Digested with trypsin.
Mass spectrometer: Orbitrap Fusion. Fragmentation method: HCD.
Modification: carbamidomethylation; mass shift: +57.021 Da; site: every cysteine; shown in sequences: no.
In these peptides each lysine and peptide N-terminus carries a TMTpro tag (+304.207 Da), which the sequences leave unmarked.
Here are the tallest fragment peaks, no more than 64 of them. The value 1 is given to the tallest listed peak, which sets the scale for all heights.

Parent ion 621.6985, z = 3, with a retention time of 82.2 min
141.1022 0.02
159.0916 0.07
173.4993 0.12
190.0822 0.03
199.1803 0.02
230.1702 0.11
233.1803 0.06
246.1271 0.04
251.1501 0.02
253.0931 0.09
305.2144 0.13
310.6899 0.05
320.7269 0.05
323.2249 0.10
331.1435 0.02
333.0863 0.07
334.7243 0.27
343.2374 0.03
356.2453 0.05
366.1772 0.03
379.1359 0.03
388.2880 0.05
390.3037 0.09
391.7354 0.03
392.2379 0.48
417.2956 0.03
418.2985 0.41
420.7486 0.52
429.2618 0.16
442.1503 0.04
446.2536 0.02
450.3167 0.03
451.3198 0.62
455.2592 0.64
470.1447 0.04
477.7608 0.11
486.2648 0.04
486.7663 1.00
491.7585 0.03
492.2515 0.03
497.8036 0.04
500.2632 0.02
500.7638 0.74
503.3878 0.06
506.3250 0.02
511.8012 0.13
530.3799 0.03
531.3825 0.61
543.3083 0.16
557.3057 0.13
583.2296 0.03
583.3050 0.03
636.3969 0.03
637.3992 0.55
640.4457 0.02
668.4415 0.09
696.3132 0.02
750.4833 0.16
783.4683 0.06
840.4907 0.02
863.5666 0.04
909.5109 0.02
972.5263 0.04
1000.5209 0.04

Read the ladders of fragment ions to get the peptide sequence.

The precursor has m/z 621.6985 and charge 3+, which gives a neutral mass of 1862.074 Da.

From a start of water plus a proton (19.018), the y ions read from the C-terminal end:
y1 451.3198: +432.3020 = K(+304.21)
y2 637.3992: +186.0794 = W
y3 750.4833: +113.0841 = L/I
y4 863.5666: +113.0833 = L/I
Last y -> MH+ (whole peptide): 999.51 = a gap (residues unknown)

In the b series, reading runs from the N-terminus and begins at a proton (1.007):
b1 418.2985: +417.2912 = L/I with the terminal +304.21
b2 531.3825: +113.0840 = L/I
b3 668.4415: +137.0590 = H
b4 783.4683: +115.0268 = D
b5 840.4907: +57.0224 = G
b6 1000.5209: +160.0302 = C(+57.02)

Peptide match LIHDGCLLWK; calc. mass 1862.073 Da. The masses do not tell L from I, so that choice is not read from the ladders.

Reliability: near certain
Peak annotations: y1 = 451.3198, y2 = 637.3992, y3 = 750.4833, y4 = 863.5666, b1 = 418.2985, b2 = 531.3825, b3 = 668.4415, b3(2+) = 334.7243, b4 = 783.4683, b4(2+) = 392.2379, b5 = 840.4907, b5(2+) = 420.7486, b6 = 1000.5209, b6(2+) = 500.7638, b7(2+) = 557.3057, y2-NH3(2+) = 310.6899, b6-H2O(2+) = 491.7585, a1 = 390.3037, a2 = 503.3878, a3 = 640.4457, a6 = 972.5263, internal IH = 251.1501, internal HD = 253.0931, internal GCL = 331.1435, internal DGC = 333.0863, internal IHD = 366.1772, internal HDGC = 470.1447, imm(W) = 159.0916, tag ion = 305.2144